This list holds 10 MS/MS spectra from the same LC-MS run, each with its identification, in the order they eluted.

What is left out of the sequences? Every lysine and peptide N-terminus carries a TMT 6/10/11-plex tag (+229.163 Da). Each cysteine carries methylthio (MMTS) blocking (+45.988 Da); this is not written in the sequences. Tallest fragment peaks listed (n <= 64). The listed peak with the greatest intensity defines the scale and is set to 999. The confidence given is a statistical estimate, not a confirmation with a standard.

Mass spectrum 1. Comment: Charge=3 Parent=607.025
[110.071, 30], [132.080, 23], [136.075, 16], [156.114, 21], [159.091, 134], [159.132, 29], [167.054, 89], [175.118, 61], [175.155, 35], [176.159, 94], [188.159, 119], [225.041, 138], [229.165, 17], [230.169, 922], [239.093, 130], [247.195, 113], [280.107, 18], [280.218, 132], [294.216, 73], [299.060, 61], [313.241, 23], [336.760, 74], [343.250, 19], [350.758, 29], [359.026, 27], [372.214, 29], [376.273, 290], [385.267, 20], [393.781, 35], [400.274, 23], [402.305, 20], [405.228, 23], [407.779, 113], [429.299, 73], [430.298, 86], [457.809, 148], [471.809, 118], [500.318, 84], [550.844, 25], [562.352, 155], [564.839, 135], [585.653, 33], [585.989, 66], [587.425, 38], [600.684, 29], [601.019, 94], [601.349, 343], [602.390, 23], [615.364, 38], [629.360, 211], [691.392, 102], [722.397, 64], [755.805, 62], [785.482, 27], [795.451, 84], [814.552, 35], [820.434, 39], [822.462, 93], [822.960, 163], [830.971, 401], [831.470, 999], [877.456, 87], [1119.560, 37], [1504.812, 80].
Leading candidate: KLNQGEEWK
P(correct): 0.99
Chemical formula: C74[13C]12H138N17[15N]3O22
Calculated mass: 1818.0608 Da
Residues whose order the peaks leave open: none
Ions assigned:
[110.071, 30] ?, [132.080, 23] ?, [136.075, 16] ?, [156.114, 21] ?, [159.091, 134] immonium W, [159.132, 29] ?, [167.054, 89] ?, [175.118, 61] ?, [175.155, 35] ?, [176.159, 94] ?, [188.159, 119] ?, [225.041, 138] ?, [229.165, 17] ?, [230.169, 922] intact tag, [239.093, 130] ?, [247.195, 113] ?, [280.107, 18] ?, [280.218, 132] ?, [294.216, 73] b1^2+, [299.060, 61] ?, [313.241, 23] ?, [336.760, 74] ?, [343.250, 19] ?, [350.758, 29] b2^2+, [359.026, 27] ?, [372.214, 29] ?, [376.273, 290] y1, [385.267, 20] ?, [393.781, 35] ?, [400.274, 23] ?, [402.305, 20] ?, [405.228, 23] ?, [407.779, 113] b3^2+, [429.299, 73] ?, [430.298, 86] ?, [457.809, 148] ?, [471.809, 118] b4^2+, [500.318, 84] b5^2+, [550.844, 25] ?, [562.352, 155] y2, [564.839, 135] b6^2+, [585.653, 33] ?, [585.989, 66] ?, [587.425, 38] b1, [600.684, 29] ?, [601.019, 94] precursor-H2O^3+, [601.349, 343] precursor-NH3^3+, [602.390, 23] ?, [615.364, 38] ?, [629.360, 211] b7^2+, [691.392, 102] y3, [722.397, 64] b8^2+, [755.805, 62] ?, [785.482, 27] ?, [795.451, 84] ?, [814.552, 35] b3, [820.434, 39] y4, [822.462, 93] ?, [822.960, 163] ?, [830.971, 401] ?, [831.470, 999] ?, [877.456, 87] y5, [1119.560, 37] y7, [1504.812, 80] ?.

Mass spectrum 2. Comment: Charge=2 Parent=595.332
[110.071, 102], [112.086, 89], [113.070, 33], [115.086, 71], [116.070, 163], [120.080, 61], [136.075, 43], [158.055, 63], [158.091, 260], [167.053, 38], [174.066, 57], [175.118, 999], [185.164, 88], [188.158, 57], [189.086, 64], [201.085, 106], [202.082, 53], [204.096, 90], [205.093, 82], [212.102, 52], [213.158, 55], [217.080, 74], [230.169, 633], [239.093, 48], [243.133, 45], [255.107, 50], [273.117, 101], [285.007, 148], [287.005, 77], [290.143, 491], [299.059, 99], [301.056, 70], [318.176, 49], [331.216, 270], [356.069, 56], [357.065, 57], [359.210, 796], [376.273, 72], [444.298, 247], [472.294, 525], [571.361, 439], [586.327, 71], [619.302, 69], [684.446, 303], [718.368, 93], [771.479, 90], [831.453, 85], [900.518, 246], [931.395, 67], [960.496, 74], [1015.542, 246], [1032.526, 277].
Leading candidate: EIVLSEDR
P(correct): 0.98
Chemical formula: C48[13C]4H89N12[15N]O18
Calculated mass: 1188.6553 Da
Residues whose order the peaks leave open: none
Ions assigned:
[110.071, 102] ?, [112.086, 89] immonium R-NH3, [113.070, 33] ?, [115.086, 71] ?, [116.070, 163] ?, [120.080, 61] ?, [136.075, 43] ?, [158.055, 63] ?, [158.091, 260] y1-NH3, [167.053, 38] ?, [174.066, 57] ?, [175.118, 999] y1, [185.164, 88] int IV-CO, [188.158, 57] ?, [189.086, 64] int SE-CO, [201.085, 106] ?, [202.082, 53] ?, [204.096, 90] ?, [205.093, 82] ?, [212.102, 52] ?, [213.158, 55] int IV, [217.080, 74] int SE, [230.169, 633] intact tag, [239.093, 48] ?, [243.133, 45] ?, [255.107, 50] ?, [273.117, 101] y2-NH3, [285.007, 148] ?, [287.005, 77] ?, [290.143, 491] y2, [299.059, 99] ?, [301.056, 70] ?, [318.176, 49] ?, [331.216, 270] a1, [356.069, 56] ?, [357.065, 57] ?, [359.210, 796] b1, [376.273, 72] ?, [444.298, 247] a2, [472.294, 525] b2, [571.361, 439] b3, [586.327, 71] precursor-H2O^2+, [619.302, 69] y5, [684.446, 303] b4, [718.368, 93] y6, [771.479, 90] b5, [831.453, 85] y7, [900.518, 246] b6, [931.395, 67] ?, [960.496, 74] ?, [1015.542, 246] b7, [1032.526, 277] ?.

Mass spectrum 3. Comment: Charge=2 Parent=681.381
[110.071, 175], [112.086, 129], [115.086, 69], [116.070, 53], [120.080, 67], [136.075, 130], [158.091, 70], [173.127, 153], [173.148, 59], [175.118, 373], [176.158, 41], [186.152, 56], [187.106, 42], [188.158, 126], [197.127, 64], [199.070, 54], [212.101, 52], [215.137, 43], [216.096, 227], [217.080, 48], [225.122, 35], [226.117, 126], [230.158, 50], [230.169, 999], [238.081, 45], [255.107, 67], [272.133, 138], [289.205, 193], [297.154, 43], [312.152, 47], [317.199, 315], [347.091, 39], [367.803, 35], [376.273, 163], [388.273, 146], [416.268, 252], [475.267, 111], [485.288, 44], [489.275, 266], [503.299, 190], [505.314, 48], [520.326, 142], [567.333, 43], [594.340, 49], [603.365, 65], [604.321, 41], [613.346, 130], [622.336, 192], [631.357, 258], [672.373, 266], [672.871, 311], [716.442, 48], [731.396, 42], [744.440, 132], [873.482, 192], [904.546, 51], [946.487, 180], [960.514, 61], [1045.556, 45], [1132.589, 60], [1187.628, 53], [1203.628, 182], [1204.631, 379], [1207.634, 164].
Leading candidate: SVSQLESLNR
P(correct): 0.99
Chemical formula: C54[13C]4H101N16[15N]O20
Calculated mass: 1360.7513 Da
Protein match: Rho-associated protein kinase 1 (Rock1, Q63644)
Species: Rattus norvegicus
Residues whose order the peaks leave open: L8-N9
Ions assigned:
[110.071, 175] ?, [112.086, 129] immonium R-NH3, [115.086, 69] ?, [116.070, 53] ?, [120.080, 67] ?, [136.075, 130] ?, [158.091, 70] y1-NH3, [173.127, 153] ?, [173.148, 59] ?, [175.118, 373] y1, [176.158, 41] ?, [186.152, 56] ?, [187.106, 42] int VS, [188.158, 126] ?, [197.127, 64] ?, [199.070, 54] int ES-H2O, [212.101, 52] ?, [215.137, 43] ?, [216.096, 227] int SQ, [217.080, 48] int ES, [225.122, 35] ?, [226.117, 126] ?, [230.158, 50] ?, [230.169, 999] intact tag, [238.081, 45] ?, [255.107, 67] ?, [272.133, 138] y2-NH3, [289.205, 193] a1, [297.154, 43] ?, [312.152, 47] ?, [317.199, 315] b1, [347.091, 39] ?, [367.803, 35] ?, [376.273, 163] ?, [388.273, 146] a2, [416.268, 252] b2, [475.267, 111] ?, [485.288, 44] b3-H2O, [489.275, 266] y4, [503.299, 190] b3, [505.314, 48] ?, [520.326, 142] ?, [567.333, 43] ?, [594.340, 49] ?, [603.365, 65] a4, [604.321, 41] ?, [613.346, 130] b4-H2O, [622.336, 192] ?, [631.357, 258] b4, [672.373, 266] precursor-H2O^2+, [672.871, 311] precursor-NH3^2+, [716.442, 48] a5, [731.396, 42] y6, [744.440, 132] b5, [873.482, 192] b6, [904.546, 51] ?, [946.487, 180] y8, [960.514, 61] b7, [1045.556, 45] y9, [1132.589, 60] ?, [1187.628, 53] b9, [1203.628, 182] ?, [1204.631, 379] ?, [1207.634, 164] ?.

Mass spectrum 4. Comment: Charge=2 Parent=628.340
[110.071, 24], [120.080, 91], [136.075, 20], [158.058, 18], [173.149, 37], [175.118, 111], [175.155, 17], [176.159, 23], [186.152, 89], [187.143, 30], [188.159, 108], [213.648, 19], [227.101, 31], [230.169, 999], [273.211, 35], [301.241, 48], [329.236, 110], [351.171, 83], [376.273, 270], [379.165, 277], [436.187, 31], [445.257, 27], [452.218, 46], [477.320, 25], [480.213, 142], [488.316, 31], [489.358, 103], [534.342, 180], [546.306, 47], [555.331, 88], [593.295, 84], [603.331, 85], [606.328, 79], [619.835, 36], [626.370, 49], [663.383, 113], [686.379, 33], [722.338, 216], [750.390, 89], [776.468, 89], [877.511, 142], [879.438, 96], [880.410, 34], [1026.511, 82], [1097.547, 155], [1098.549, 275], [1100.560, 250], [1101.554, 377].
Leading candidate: CTLEGTK
P(correct): 0.99
Chemical formula: C47[13C]8H96N10[15N]2O16S2
Calculated mass: 1254.6718 Da
Residues whose order the peaks leave open: none
Ions assigned:
[110.071, 24] ?, [120.080, 91] ?, [136.075, 20] ?, [158.058, 18] ?, [173.149, 37] ?, [175.118, 111] ?, [175.155, 17] ?, [176.159, 23] ?, [186.152, 89] ?, [187.143, 30] ?, [188.159, 108] ?, [213.648, 19] ?, [227.101, 31] ?, [230.169, 999] intact tag, [273.211, 35] ?, [301.241, 48] ?, [329.236, 110] ?, [351.171, 83] a1, [376.273, 270] y1, [379.165, 277] b1, [436.187, 31] ?, [445.257, 27] ?, [452.218, 46] a2, [477.320, 25] y2, [480.213, 142] b2, [488.316, 31] ?, [489.358, 103] ?, [534.342, 180] y3, [546.306, 47] ?, [555.331, 88] ?, [593.295, 84] b3, [603.331, 85] ?, [606.328, 79] ?, [619.835, 36] ?, [626.370, 49] ?, [663.383, 113] y4, [686.379, 33] ?, [722.338, 216] b4, [750.390, 89] ?, [776.468, 89] y5, [877.511, 142] y6, [879.438, 96] ?, [880.410, 34] b6, [1026.511, 82] ?, [1097.547, 155] ?, [1098.549, 275] ?, [1100.560, 250] ?, [1101.554, 377] ?.

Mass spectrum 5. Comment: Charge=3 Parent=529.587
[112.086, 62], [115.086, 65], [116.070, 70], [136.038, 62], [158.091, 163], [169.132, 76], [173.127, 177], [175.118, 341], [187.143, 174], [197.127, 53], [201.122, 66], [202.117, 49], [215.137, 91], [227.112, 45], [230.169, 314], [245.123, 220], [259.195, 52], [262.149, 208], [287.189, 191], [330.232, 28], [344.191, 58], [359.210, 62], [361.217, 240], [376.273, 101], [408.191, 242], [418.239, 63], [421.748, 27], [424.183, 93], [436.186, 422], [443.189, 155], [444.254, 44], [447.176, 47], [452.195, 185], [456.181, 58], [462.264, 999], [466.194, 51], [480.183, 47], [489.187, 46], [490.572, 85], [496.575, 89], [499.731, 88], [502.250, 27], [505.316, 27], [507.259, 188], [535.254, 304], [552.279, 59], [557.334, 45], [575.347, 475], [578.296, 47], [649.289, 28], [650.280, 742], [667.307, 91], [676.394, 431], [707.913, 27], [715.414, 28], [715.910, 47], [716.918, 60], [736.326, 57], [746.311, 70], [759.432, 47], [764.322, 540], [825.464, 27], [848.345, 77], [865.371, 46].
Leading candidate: GCVDNM[Oxidation]TLTVSR
P(correct): 0.99
Chemical formula: C60[13C]4H112N17[15N]O22S3
Calculated mass: 1585.7465 Da
Protein match: PDZ and LIM domain protein 1 (Pdlim1, P52944)
Species: Rattus norvegicus
Residues whose order the peaks leave open: none
Ions assigned:
[112.086, 62] immonium R-NH3, [115.086, 65] ?, [116.070, 70] ?, [136.038, 62] ?, [158.091, 163] y1-NH3, [169.132, 76] ?, [173.127, 177] int TV-CO, [175.118, 341] y1, [187.143, 174] int TL-CO, [197.127, 53] int TL-H2O, [201.122, 66] int TV, [202.117, 49] ?, [215.137, 91] int TL, [227.112, 45] ?, [230.169, 314] intact tag, [245.123, 220] y2-NH3, [259.195, 52] a1, [262.149, 208] y2, [287.189, 191] b1, [330.232, 28] ?, [344.191, 58] y3-NH3, [359.210, 62] ?, [361.217, 240] y3, [376.273, 101] ?, [408.191, 242] a2, [418.239, 63] ?, [421.748, 27] ?, [424.183, 93] ?, [436.186, 422] b2, [443.189, 155] ?, [444.254, 44] y4-H2O, [447.176, 47] ?, [452.195, 185] ?, [456.181, 58] ?, [462.264, 999] y4, [466.194, 51] ?, [480.183, 47] ?, [489.187, 46] ?, [490.572, 85] ?, [496.575, 89] ?, [499.731, 88] ?, [502.250, 27] ?, [505.316, 27] ?, [507.259, 188] a3, [535.254, 304] b3, [552.279, 59] ?, [557.334, 45] y5-H2O, [575.347, 475] y5, [578.296, 47] ?, [649.289, 28] ?, [650.280, 742] b4, [667.307, 91] ?, [676.394, 431] y6, [707.913, 27] ?, [715.414, 28] ?, [715.910, 47] ?, [716.918, 60] ?, [736.326, 57] a5, [746.311, 70] b5-H2O, [759.432, 47] y7-CH4SO, [764.322, 540] b5, [825.464, 27] ?, [848.345, 77] ?, [865.371, 46] ?.

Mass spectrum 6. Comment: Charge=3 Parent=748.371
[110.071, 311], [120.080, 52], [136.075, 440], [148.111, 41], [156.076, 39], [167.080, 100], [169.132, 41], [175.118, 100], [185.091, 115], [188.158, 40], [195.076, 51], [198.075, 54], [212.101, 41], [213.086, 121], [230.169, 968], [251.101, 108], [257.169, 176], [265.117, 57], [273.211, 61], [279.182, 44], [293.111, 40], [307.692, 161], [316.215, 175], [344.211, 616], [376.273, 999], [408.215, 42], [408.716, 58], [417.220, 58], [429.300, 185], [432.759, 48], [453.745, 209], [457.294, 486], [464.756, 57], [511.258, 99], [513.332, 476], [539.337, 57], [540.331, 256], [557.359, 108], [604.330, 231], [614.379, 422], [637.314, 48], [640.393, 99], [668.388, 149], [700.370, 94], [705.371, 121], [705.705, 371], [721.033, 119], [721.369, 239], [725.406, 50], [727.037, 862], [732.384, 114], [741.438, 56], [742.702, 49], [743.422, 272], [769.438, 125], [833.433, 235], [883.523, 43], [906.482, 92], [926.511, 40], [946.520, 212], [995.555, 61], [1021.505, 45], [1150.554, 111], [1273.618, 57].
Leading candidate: NLM[Oxidation]QTLM[Oxidation]EDYETHK
P(correct): 0.99
Chemical formula: C90[13C]8H157N21[15N]2O32S2
Calculated mass: 2242.1016 Da
Residues whose order the peaks leave open: none
Ions assigned:
[110.071, 311] immonium H, [120.080, 52] ?, [136.075, 440] immonium Y, [148.111, 41] ?, [156.076, 39] ?, [167.080, 100] ?, [169.132, 41] ?, [175.118, 100] ?, [185.091, 115] ?, [188.158, 40] ?, [195.076, 51] ?, [198.075, 54] ?, [212.101, 41] ?, [213.086, 121] ?, [230.169, 968] intact tag, [251.101, 108] ?, [257.169, 176] y2^2+, [265.117, 57] int YE-CO, [273.211, 61] ?, [279.182, 44] ?, [293.111, 40] int YE, [307.692, 161] y3^2+, [316.215, 175] a1, [344.211, 616] b1, [376.273, 999] y1, [408.215, 42] ?, [408.716, 58] ?, [417.220, 58] ?, [429.300, 185] a2, [432.759, 48] ?, [453.745, 209] y5^2+, [457.294, 486] b2, [464.756, 57] ?, [511.258, 99] y6^2+, [513.332, 476] y2, [539.337, 57] ?, [540.331, 256] b3-CH4SO, [557.359, 108] ?, [604.330, 231] b3, [614.379, 422] y3, [637.314, 48] ?, [640.393, 99] ?, [668.388, 149] b4-CH4SO, [700.370, 94] ?, [705.371, 121] ?, [705.705, 371] ?, [721.033, 119] ?, [721.369, 239] ?, [725.406, 50] y4-H2O, [727.037, 862] precursor-CH4SO^3+, [732.384, 114] b4, [741.438, 56] ?, [742.702, 49] ?, [743.422, 272] y4, [769.438, 125] b5-CH4SO, [833.433, 235] b5, [883.523, 43] ?, [906.482, 92] y5, [926.511, 40] ?, [946.520, 212] b6, [995.555, 61] ?, [1021.505, 45] y6, [1150.554, 111] y7, [1273.618, 57] b9-CH4SO.

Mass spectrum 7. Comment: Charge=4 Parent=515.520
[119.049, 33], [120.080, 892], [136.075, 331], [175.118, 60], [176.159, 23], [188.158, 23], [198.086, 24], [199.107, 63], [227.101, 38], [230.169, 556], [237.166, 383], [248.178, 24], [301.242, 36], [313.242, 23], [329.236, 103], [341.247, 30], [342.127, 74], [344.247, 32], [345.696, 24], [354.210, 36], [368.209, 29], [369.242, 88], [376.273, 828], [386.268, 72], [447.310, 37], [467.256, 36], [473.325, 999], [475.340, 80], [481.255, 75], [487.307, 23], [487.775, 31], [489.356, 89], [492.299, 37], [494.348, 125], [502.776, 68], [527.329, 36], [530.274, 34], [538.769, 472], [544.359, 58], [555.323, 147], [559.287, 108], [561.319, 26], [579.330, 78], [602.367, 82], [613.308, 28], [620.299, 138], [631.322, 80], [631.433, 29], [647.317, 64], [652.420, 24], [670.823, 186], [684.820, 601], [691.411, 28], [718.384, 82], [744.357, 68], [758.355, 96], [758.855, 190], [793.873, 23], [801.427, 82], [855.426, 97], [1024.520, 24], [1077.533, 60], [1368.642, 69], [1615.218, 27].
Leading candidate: RWYPEDYEFAPK
P(correct): 0.99
Chemical formula: C93[13C]8H141N19[15N]2O25
Calculated mass: 2058.0617 Da
Residues whose order the peaks leave open: P4-E5
Ions assigned:
[119.049, 33] ?, [120.080, 892] immonium F, [136.075, 331] immonium Y, [175.118, 60] ?, [176.159, 23] ?, [188.158, 23] ?, [198.086, 24] ?, [199.107, 63] int PE-CO, [227.101, 38] int PE, [230.169, 556] intact tag, [237.166, 383] y2^2+, [248.178, 24] ?, [301.242, 36] ?, [313.242, 23] ?, [329.236, 103] ?, [341.247, 30] ?, [342.127, 74] int PED, [344.247, 32] ?, [345.696, 24] ?, [354.210, 36] ?, [368.209, 29] b3^2+, [369.242, 88] ?, [376.273, 828] y1, [386.268, 72] b1, [447.310, 37] ?, [467.256, 36] ?, [473.325, 999] y2, [475.340, 80] ?, [481.255, 75] b5^2+, [487.307, 23] ?, [487.775, 31] ?, [489.356, 89] ?, [492.299, 37] ?, [494.348, 125] ?, [502.776, 68] ?, [527.329, 36] ?, [530.274, 34] ?, [538.769, 472] b6^2+, [544.359, 58] y3, [555.323, 147] b2-NH3, [559.287, 108] ?, [561.319, 26] ?, [579.330, 78] ?, [602.367, 82] ?, [613.308, 28] ?, [620.299, 138] b7^2+, [631.322, 80] ?, [631.433, 29] ?, [647.317, 64] ?, [652.420, 24] ?, [670.823, 186] ?, [684.820, 601] b8^2+, [691.411, 28] ?, [718.384, 82] b3-NH3, [744.357, 68] y10^2+, [758.355, 96] b9^2+, [758.855, 190] ?, [793.873, 23] b10^2+, [801.427, 82] ?, [855.426, 97] ?, [1024.520, 24] ?, [1077.533, 60] ?, [1368.642, 69] b8, [1615.218, 27] ?.

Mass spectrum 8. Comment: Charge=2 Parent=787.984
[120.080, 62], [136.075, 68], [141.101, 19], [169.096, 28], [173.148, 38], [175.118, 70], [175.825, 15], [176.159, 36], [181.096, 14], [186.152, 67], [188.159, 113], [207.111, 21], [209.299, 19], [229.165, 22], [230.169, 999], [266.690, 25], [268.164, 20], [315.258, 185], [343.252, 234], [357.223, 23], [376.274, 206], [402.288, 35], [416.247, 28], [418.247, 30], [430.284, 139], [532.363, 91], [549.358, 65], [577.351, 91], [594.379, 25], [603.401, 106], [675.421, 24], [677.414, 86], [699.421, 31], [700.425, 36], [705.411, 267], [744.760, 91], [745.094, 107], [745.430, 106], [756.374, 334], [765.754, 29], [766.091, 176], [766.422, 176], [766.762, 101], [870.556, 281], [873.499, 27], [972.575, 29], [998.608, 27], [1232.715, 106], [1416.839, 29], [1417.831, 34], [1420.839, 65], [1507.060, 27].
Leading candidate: ISFQPAVAGVK
P(correct): 0.99
Chemical formula: C68[13C]8H125N15[15N]2O18
Calculated mass: 1573.9598 Da
Protein match: Integral membrane protein 2C (Itm2c, Q5PQL7)
Species: Rattus norvegicus
Residues whose order the peaks leave open: P5-A6, G9-V10
Ions assigned:
[120.080, 62] immonium F, [136.075, 68] ?, [141.101, 19] ?, [169.096, 28] ?, [173.148, 38] ?, [175.118, 70] ?, [175.825, 15] ?, [176.159, 36] ?, [181.096, 14] ?, [186.152, 67] ?, [188.159, 113] ?, [207.111, 21] ?, [209.299, 19] ?, [229.165, 22] ?, [230.169, 999] intact tag, [266.690, 25] ?, [268.164, 20] int PAV, [315.258, 185] a1, [343.252, 234] b1, [357.223, 23] ?, [376.274, 206] y1, [402.288, 35] a2, [416.247, 28] ?, [418.247, 30] ?, [430.284, 139] b2, [532.363, 91] y3, [549.358, 65] a3, [577.351, 91] b3, [594.379, 25] ?, [603.401, 106] y4, [675.421, 24] ?, [677.414, 86] a4, [699.421, 31] ?, [700.425, 36] ?, [705.411, 267] b4, [744.760, 91] ?, [745.094, 107] ?, [745.430, 106] ?, [756.374, 334] ?, [765.754, 29] ?, [766.091, 176] ?, [766.422, 176] ?, [766.762, 101] ?, [870.556, 281] y7, [873.499, 27] b6, [972.575, 29] b7, [998.608, 27] y8, [1232.715, 106] y10, [1416.839, 29] ?, [1417.831, 34] ?, [1420.839, 65] ?, [1507.060, 27] ?.

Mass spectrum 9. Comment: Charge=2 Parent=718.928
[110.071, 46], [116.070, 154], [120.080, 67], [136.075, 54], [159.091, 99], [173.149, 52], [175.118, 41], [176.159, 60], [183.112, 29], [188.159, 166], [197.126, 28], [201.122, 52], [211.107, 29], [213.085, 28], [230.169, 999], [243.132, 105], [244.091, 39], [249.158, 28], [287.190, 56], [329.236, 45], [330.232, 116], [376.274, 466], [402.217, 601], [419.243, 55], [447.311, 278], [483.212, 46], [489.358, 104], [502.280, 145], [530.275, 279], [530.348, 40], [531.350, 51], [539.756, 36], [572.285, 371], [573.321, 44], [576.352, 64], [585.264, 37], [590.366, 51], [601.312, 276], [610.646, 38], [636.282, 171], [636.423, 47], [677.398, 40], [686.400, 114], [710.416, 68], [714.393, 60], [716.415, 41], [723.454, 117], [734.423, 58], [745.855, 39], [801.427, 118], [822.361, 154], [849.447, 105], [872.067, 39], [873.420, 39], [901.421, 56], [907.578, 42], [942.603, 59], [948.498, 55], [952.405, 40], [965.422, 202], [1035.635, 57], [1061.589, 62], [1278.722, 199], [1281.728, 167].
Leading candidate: GDQALSFLK
P(correct): 0.99
Chemical formula: C60[13C]8H111N13[15N]2O18
Calculated mass: 1435.8441 Da
Residues whose order the peaks leave open: none
Ions assigned:
[110.071, 46] ?, [116.070, 154] ?, [120.080, 67] immonium F, [136.075, 54] ?, [159.091, 99] ?, [173.149, 52] ?, [175.118, 41] ?, [176.159, 60] ?, [183.112, 29] ?, [188.159, 166] ?, [197.126, 28] ?, [201.122, 52] ?, [211.107, 29] ?, [213.085, 28] ?, [230.169, 999] intact tag, [243.132, 105] ?, [244.091, 39] ?, [249.158, 28] ?, [287.190, 56] b1, [329.236, 45] ?, [330.232, 116] ?, [376.274, 466] y1, [402.217, 601] b2, [419.243, 55] ?, [447.311, 278] ?, [483.212, 46] ?, [489.358, 104] y2, [502.280, 145] a3, [530.275, 279] b3, [530.348, 40] ?, [531.350, 51] ?, [539.756, 36] ?, [572.285, 371] ?, [573.321, 44] ?, [576.352, 64] ?, [585.264, 37] ?, [590.366, 51] ?, [601.312, 276] b4, [610.646, 38] ?, [636.282, 171] ?, [636.423, 47] y3, [677.398, 40] ?, [686.400, 114] a5, [710.416, 68] precursor-NH3^2+, [714.393, 60] b5, [716.415, 41] ?, [723.454, 117] y4, [734.423, 58] ?, [745.855, 39] ?, [801.427, 118] b6, [822.361, 154] ?, [849.447, 105] ?, [872.067, 39] ?, [873.420, 39] ?, [901.421, 56] ?, [907.578, 42] y6, [942.603, 59] ?, [948.498, 55] b7, [952.405, 40] ?, [965.422, 202] ?, [1035.635, 57] y7, [1061.589, 62] ?, [1278.722, 199] ?, [1281.728, 167] ?.

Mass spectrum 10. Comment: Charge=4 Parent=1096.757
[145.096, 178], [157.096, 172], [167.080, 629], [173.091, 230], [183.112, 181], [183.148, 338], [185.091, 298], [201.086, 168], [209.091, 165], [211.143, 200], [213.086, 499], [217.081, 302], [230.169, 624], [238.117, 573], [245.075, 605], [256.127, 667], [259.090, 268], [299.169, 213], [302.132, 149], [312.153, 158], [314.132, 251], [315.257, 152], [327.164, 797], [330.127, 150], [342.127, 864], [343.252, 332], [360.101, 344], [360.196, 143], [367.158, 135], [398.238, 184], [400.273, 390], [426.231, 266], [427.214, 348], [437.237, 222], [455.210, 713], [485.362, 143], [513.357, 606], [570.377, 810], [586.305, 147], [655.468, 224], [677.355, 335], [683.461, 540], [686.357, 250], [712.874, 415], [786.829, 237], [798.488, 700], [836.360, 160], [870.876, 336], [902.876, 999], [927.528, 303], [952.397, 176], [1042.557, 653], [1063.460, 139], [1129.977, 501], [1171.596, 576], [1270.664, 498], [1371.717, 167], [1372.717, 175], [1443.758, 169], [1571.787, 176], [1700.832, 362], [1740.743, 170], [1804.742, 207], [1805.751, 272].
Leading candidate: LGLGIDEDEVTAEEPSAAVPDEIPPLEGDEDASRM[Oxidation]EEVD
P(correct): 0.90
Chemical formula: C181[13C]4H292N43[15N]O76S
Calculated mass: 4383.0162 Da
Residues whose order the peaks leave open: A12-E13, P15-V19, P20-I23, P24-D31, A32-D39
Ions assigned:
[145.096, 178] ?, [157.096, 172] ?, [167.080, 629] ?, [173.091, 230] ?, [183.112, 181] ?, [183.148, 338] ?, [185.091, 298] ?, [201.086, 168] ?, [209.091, 165] ?, [211.143, 200] ?, [213.086, 499] ?, [217.081, 302] ?, [230.169, 624] intact tag, [238.117, 573] int PSA-H2O, [245.075, 605] ?, [256.127, 667] int PSA, [259.090, 268] ?, [299.169, 213] ?, [302.132, 149] int TAE, [312.153, 158] int VPD, [314.132, 251] int EPS, [315.257, 152] a1, [327.164, 797] int PSAA, [330.127, 150] int AEE, [342.127, 864] int PDE, [343.252, 332] b1, [360.101, 344] int DED, [360.196, 143] ?, [367.158, 135] ?, [398.238, 184] ?, [400.273, 390] b2, [426.231, 266] int PSAAV, [427.214, 348] ?, [437.237, 222] int EIPP, [455.210, 713] int PDEI, [485.362, 143] a3, [513.357, 606] b3, [570.377, 810] b4, [586.305, 147] ?, [655.468, 224] a5, [677.355, 335] ?, [683.461, 540] b5, [686.357, 250] ?, [712.874, 415] ?, [786.829, 237] ?, [798.488, 700] b6, [836.360, 160] ?, [870.876, 336] y16-CH4SO^2+, [902.876, 999] y16^2+, [927.528, 303] b7, [952.397, 176] y8, [1042.557, 653] b8, [1063.460, 139] ?, [1129.977, 501] y20^2+, [1171.596, 576] b9, [1270.664, 498] b10, [1371.717, 167] b11, [1372.717, 175] b11 13C, [1443.758, 169] ?, [1571.787, 176] b13, [1700.832, 362] b14, [1740.743, 170] y16-CH4SO, [1804.742, 207] y16, [1805.751, 272] y16 13C.

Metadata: Organisms in this study: Mus musculus and Rattus norvegicus. Proteins digested with trypsin, TMT 10-plex labelled, pooled, high-pH RP fractionated; biotinylated (formerly S-nitrosated) peptides enriched by avidin affinity; nano-LC C18 on Orbitrap, data-dependent CID MS/MS. Proteins were cut into peptides with trypsin. Tandem mass spectra were obtained on Q Exactive HF.